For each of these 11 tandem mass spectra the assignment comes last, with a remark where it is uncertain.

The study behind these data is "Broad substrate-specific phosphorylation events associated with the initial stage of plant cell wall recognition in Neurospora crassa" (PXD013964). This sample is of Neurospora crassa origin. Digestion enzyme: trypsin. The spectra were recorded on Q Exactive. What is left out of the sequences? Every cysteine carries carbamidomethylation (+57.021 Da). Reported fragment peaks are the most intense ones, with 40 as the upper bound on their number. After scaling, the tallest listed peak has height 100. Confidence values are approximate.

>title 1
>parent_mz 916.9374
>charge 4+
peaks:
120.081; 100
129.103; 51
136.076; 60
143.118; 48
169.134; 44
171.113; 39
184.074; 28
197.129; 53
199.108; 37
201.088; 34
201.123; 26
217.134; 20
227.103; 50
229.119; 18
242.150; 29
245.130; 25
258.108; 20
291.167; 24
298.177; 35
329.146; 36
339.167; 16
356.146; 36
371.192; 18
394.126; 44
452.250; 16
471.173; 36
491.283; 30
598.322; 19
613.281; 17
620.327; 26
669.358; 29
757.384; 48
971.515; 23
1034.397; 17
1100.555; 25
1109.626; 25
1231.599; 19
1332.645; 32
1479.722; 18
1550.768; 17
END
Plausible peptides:
1. GIAEQVAPVTPEEDGLYDDIAFTMETLHESLGSK selected as M+2 | 90%
Taxon: Neurospora crassa
Assignments: imm(F) at 120.081 | y1-H2O at 129.103 | imm(Y) at 136.076 | a2 at 143.118 | int PV-CO at 169.134 | b2 at 171.113 | int PV at 197.129 | int TP at 199.108 | int AE at 201.088 | int VT at 201.123 | int PE at 227.103 | int DI at 229.119 | b3 at 242.150 | int EQ at 258.108 | y3 at 291.167 | int PVT at 298.177 | int AEQ at 329.146 | int PEE at 356.146 | b4 at 371.192 | int YDD at 394.126 | int PEED at 471.173 | y5 at 491.283 | b6 at 598.322 | y6 at 620.327 | b7 at 669.358 | y7 at 757.384 | y9 at 971.515 | y10 at 1100.555 | y11 at 1231.599 | y12 at 1332.645 | y13 at 1479.722 | y14 at 1550.768

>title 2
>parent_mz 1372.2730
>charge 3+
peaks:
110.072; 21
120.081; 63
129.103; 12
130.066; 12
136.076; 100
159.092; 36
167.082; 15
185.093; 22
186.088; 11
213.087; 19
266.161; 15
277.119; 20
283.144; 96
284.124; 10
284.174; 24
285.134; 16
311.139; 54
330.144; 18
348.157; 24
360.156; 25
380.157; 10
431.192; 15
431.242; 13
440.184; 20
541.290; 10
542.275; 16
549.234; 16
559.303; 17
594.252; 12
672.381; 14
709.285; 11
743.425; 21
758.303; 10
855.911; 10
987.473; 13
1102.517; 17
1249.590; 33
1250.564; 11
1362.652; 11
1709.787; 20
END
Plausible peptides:
1. YFETAN[Deamidated]PDGSSGAWWFGGGSDLTPSYLFDEDAIQFHK selected as M+1 | 50%
2. YFETANPDGSSGAWWFGGGSDLTPSYLFDEDAIQFHK selected as M+2 | 40%
The 1 Da shift has two readings: isotope or deamidation.
Taxon: Neurospora crassa
Assignments for the first candidate: imm(H) at 110.072 | imm(F) at 120.081 | y1-H2O at 129.103 | imm(Y) at 136.076 | imm(W) at 159.092 | int PS-H2O at 167.082 | int PS at 185.093 | int N[Deamidated]P at 213.087 | y2-H2O at 266.161 | int FE at 277.119 | a2 at 283.144 | int AN[Deamidated]P at 284.124 | y2 at 284.174 | int FH at 285.134 | b2 at 311.139 | int PSY-H2O at 330.144 | int PSY at 348.157 | y3 at 431.242 | b3 at 440.184 | y4-H2O at 541.290 | y4-NH3 at 542.275 | y4 at 559.303 | b5-H2O at 594.252 | y5 at 672.381 | b6-H2O at 709.285 | y6 at 743.425 | y8 at 987.473 | y9 at 1102.517 | y10 at 1249.590 | y11 at 1362.652 | y14 at 1709.787

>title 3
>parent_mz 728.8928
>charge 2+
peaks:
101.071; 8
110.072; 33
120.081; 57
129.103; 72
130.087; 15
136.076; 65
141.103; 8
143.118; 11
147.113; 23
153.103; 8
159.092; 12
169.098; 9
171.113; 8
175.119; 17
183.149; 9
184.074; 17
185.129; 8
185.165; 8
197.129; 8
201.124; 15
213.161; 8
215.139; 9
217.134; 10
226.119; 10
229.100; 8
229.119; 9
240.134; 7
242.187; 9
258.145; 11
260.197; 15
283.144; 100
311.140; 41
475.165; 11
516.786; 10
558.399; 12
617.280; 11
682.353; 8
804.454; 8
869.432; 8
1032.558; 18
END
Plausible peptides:
1. YFLPMMDGILKK selected as M+1 | 80%
2. other | 20%
Assignments: imm(F) at 120.081 | y1-H2O at 129.103 | y1-NH3 at 130.087 | imm(Y) at 136.076 | int GI-CO at 143.118 | y1 at 147.113 | int GI at 171.113 | int PM at 229.100 | int LK at 242.187 | a2 at 283.144 | b2 at 311.140 | y9++ at 516.786 | y5 at 558.399 | y9 at 1032.558

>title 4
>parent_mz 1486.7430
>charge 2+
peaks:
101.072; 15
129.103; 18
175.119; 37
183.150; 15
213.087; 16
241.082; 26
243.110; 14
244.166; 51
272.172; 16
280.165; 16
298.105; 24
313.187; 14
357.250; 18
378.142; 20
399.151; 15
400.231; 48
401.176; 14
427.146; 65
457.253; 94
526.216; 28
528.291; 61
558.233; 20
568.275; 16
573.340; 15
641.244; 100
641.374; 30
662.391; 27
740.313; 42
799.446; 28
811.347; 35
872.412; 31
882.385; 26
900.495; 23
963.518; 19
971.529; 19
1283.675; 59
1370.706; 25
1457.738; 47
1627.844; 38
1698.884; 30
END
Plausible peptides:
1. AIQN[Deamidated]GT[Phospho]PLSPTLAGISSPSQATSALAGPGAR | 85%
2. other | 15%
Taxon: Neurospora crassa
Assignments: imm(Q) at 101.072 | y1 at 175.119 | b3 at 313.187 | y4 at 400.231 | y5 at 457.253 | y6 at 528.291 | b6-H3PO4 at 568.275 | y7 at 641.374 | y9 at 799.446 | y10 at 900.495 | y11 at 971.529 | y14 at 1283.675 | y15 at 1370.706 | y16 at 1457.738 | y18 at 1627.844 | y19 at 1698.884

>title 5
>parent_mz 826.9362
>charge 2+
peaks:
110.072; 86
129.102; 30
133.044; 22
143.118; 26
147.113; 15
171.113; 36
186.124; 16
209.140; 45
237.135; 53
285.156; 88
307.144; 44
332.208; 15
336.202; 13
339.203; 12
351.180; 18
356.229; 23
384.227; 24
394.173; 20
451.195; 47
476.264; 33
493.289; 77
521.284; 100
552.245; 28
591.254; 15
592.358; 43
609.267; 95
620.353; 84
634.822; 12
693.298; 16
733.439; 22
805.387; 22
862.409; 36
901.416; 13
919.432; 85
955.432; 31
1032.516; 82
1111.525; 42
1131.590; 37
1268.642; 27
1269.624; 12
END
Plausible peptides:
1. GLNVHVIGGPVGTGSCK selected as M+1 | 99%
Taxon: Neurospora crassa
Assignments: imm(H) at 110.072 | y1-H2O at 129.102 | imm(C(cam)) at 133.044 | a2 at 143.118 | y1 at 147.113 | b2 at 171.113 | int VH-CO at 209.140 | int VH at 237.135 | b3 at 285.156 | y2 at 307.144 | int VHV at 336.202 | int NVH at 351.180 | a4 at 356.229 | b4 at 384.227 | y3 at 394.173 | y4 at 451.195 | a5 at 493.289 | b5 at 521.284 | y5 at 552.245 | y6-H2O at 591.254 | a6 at 592.358 | y6 at 609.267 | b6 at 620.353 | y13++ at 634.822 | b7 at 733.439 | y8 at 805.387 | y9 at 862.409 | y10-H2O at 901.416 | y10 at 919.432 | y11 at 1032.516 | y12 at 1131.590 | y13 at 1268.642

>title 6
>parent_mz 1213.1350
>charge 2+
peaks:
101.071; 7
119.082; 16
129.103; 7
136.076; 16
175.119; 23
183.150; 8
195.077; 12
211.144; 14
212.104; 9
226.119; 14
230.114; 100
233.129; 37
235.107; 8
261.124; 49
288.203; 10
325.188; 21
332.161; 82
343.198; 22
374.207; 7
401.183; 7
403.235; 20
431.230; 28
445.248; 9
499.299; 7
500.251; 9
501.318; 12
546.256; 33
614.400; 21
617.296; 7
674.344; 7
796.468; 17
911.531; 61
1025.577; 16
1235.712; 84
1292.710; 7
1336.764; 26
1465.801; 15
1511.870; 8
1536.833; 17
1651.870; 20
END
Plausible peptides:
1. TQLPYAVDAETPLNPAELNVLR selected as M+1 | 99%
Taxon: Neurospora crassa
Assignments: imm(Q) at 101.071 | imm(Y) at 136.076 | y1 at 175.119 | int LP-CO at 183.150 | int LP at 211.144 | b2-H2O at 212.104 | b2 at 230.114 | int PY-CO at 233.129 | int YA at 235.107 | int PY at 261.124 | y2 at 288.203 | b3-H2O at 325.188 | int PYA at 332.161 | b3 at 343.198 | int LPY at 374.207 | int PYAV at 431.230 | int LPYA at 445.248 | y4 at 501.318 | int PYAVD at 546.256 | y5 at 614.400 | int PYAVDA at 617.296 | y7-H2O at 796.468 | y8 at 911.531 | y9 at 1025.577 | y11 at 1235.712 | y12 at 1336.764 | y13 at 1465.801 | y14 at 1536.833 | y15 at 1651.870

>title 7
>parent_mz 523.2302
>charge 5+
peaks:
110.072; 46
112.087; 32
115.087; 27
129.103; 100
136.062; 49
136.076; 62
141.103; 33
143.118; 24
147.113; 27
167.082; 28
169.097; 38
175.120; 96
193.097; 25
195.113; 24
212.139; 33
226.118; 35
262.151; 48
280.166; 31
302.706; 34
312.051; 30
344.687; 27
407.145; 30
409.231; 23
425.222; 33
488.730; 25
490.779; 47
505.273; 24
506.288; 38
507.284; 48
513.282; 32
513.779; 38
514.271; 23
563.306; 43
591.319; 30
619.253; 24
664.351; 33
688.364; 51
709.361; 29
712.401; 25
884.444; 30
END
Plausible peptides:
1. S[Phospho]RT[Phospho]PMTGQGAPAGGQGIGYTGPPHR selected as M+1 | 75%
2. other | 25%
Assignments: imm(H) at 110.072 | imm(R-NH3) at 112.087 | imm(Y) at 136.076 | y1 at 175.120 | int GAP at 226.118 | b3-H3PO4 at 407.145 | y3 at 409.231 | y4 at 506.288 | y5 at 563.306 | y6 at 664.351 | y8 at 884.444

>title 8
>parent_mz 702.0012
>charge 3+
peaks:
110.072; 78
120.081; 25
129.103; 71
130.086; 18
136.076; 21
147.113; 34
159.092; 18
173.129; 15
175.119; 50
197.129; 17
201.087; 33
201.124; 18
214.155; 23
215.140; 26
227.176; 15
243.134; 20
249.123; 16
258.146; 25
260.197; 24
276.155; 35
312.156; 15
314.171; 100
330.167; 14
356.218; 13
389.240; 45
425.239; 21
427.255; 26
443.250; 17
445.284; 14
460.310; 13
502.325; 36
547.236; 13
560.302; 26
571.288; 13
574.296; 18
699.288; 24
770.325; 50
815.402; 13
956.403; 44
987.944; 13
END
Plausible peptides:
1. KDDDGRLPIHWACSYNR selected as M+1 | 90%
Taxon: Neurospora crassa
Assignments: imm(H) at 110.072 | imm(Y) at 136.076 | imm(W) at 159.092 | y1 at 175.119 | y8++ at 547.236 | b10++ at 574.296 | y5 at 699.288 | y6 at 770.325 | y13++ at 815.402 | y7 at 956.403 | y16++ at 987.944

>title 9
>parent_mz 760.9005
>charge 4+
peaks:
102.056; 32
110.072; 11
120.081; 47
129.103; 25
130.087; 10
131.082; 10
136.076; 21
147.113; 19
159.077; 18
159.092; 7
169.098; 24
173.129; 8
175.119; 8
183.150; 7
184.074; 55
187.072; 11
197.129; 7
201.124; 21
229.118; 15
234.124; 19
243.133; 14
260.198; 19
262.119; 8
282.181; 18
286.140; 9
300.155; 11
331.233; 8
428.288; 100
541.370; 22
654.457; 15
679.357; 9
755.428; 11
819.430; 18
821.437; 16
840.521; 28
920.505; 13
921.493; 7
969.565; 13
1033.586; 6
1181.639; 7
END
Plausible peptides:
1. SASSNDTFPTVMHIAAVLEVEGELLPALK selected as M+1 | 85%
2. other | 15%
Taxon: Neurospora crassa
Assignments: imm(E) at 102.056 | imm(H) at 110.072 | imm(F) at 120.081 | y1-H2O at 129.103 | y1-NH3 at 130.087 | a2 at 131.082 | y1 at 147.113 | b2 at 159.077 | int PA at 169.098 | int TV-CO at 173.129 | int EG at 187.072 | int TV at 201.124 | int EV at 229.118 | int LE at 243.133 | y2 at 260.198 | int LPA at 282.181 | int VEG at 286.140 | int GEL at 300.155 | y3 at 331.233 | y4 at 428.288 | y5 at 541.370 | y6 at 654.457 | int PTVMHI at 679.357 | y8 at 840.521 | y9 at 969.565

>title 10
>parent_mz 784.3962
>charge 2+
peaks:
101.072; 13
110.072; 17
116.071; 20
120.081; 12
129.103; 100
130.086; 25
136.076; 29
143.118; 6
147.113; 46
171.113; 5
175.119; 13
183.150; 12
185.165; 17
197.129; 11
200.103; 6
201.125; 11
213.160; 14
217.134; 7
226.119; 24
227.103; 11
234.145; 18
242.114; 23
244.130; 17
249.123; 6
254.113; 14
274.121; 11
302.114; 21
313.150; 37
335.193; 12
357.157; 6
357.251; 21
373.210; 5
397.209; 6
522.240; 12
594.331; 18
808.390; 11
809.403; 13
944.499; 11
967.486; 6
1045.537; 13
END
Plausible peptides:
1. MDKFTAQAELDAVK selected as M+1 | 80%
2. other | 20%
Assignments: imm(Q) at 101.072 | imm(F) at 120.081 | y1-H2O at 129.103 | y1-NH3 at 130.086 | y1 at 147.113 | b3-H2O at 357.157 | y7++ at 373.210 | b4 at 522.240 | y9 at 944.499 | y10 at 1045.537

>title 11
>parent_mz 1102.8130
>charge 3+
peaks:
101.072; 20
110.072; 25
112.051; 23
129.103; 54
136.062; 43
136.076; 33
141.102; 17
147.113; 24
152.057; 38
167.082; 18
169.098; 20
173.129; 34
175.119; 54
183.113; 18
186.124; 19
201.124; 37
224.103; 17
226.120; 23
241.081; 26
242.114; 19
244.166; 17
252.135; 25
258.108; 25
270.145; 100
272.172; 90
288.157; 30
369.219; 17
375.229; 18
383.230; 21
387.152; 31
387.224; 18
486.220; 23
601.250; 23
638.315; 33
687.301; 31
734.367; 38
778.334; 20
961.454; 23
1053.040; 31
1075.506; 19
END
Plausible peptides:
1. ISSIVSTTDSHQSAALS[Phospho]PGSYQDDCMQSPR selected as M+1 | 15%
2. ISSIVSTTDSHQSAALSPGSYQDDCMQS[Phospho]PR selected as M+1 | 15%
3. ISSIVSTTDSHQSAALSPGSY[Phospho]QDDCMQSPR selected as M+1 | 5%
4. ISSIVS[Phospho]TTDSHQSAALSPGSYQDDCMQSPR selected as M+1 | 5%
5. other | 60%
The fragments leave the site open.
Assignments for the first candidate: imm(Q) at 101.072 | imm(H) at 110.072 | imm(Y) at 136.076 | a2 at 173.129 | y1 at 175.119 | b2-H2O at 183.113 | b2 at 201.124 | int PGS-H2O at 224.103 | int PGS at 242.114 | b3-H2O at 270.145 | y2 at 272.172 | b3 at 288.157 | b4-H2O at 383.230 | int SSIV at 387.224 | y6 at 778.334